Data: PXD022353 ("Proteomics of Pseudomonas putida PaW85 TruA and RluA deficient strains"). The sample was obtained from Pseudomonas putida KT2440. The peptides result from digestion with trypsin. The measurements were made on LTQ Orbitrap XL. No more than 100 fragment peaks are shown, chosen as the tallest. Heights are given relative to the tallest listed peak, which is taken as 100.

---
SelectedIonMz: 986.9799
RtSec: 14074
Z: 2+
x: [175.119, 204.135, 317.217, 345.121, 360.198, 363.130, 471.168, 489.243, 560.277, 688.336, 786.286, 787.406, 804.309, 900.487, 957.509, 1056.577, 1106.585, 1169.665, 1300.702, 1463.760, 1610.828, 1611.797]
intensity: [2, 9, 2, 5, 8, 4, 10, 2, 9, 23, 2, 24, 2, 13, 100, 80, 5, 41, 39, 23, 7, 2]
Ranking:
- TTC[Carbamidomethyl]FYMIVGLVQAEQGR	0.99
Modified residues: carbamidomethylation on C3; Elemental formula: C86H137N23O26S2; Protein: Lipopolysaccharide export system ATP-binding protein LptB (lptB, Q88P99); Protein positions: 43-59; Protein's organism: Pseudomonas putida; Residues the ladder does not order: T1-C3, Q15-G16
Explained peaks: [(175.119, "y1"), (345.121, "b3-H2O"), (360.198, "y3"), (363.130, "b3"), (471.168, "int(C[Carbamidomethyl]FY)"), (489.243, "y4"), (560.277, "y5"), (688.336, "y6"), (786.286, "b6-H2O"), (787.406, "y7"), (804.309, "b6"), (900.487, "y8"), (957.509, "y9"), (1056.577, "y10"), (1169.665, "y11"), (1300.702, "y12"), (1463.760, "y13"), (1610.828, "y14")]